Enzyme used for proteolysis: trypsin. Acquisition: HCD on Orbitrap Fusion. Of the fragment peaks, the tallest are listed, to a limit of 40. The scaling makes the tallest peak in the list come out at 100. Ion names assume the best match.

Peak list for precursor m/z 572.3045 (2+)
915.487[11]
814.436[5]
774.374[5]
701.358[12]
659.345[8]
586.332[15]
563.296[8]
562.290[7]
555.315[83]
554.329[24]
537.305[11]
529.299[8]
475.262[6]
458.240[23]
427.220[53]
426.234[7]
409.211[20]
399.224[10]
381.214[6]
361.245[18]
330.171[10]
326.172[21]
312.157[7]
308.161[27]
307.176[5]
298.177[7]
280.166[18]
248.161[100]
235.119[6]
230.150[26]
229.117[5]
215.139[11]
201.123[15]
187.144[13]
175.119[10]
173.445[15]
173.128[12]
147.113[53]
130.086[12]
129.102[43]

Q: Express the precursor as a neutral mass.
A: 1142.594 Da, the result of (m/z minus 1.00728) times 2.

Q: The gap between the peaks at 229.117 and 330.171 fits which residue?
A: Taking the difference yields 101.054, in agreement with threonine (T), residue mass 101.048.

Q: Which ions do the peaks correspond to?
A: 175.119 [y1] | 201.123 [a2] | 229.117 [b2] | 312.157 [b3-H2O] | 330.171 [b3] | 458.240 [y4] | 563.296 [precursor-H2O++] | 586.332 [y5] | 701.358 [y6] | 814.436 [y7] | 915.487 [y8]

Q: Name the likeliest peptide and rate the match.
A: EVTLDKPADR
Probability: 0.99

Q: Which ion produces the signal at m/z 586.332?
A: At m/z 586.332 the ion is y5, which denotes the last 5 residues (KPADR), charge 1+.

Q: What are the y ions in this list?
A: y1, y4, y5, y6, y7 and y8.

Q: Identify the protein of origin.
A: Periplasmic binding protein (HMPREF0397_1258, D5RDH3), residues 49 to 58.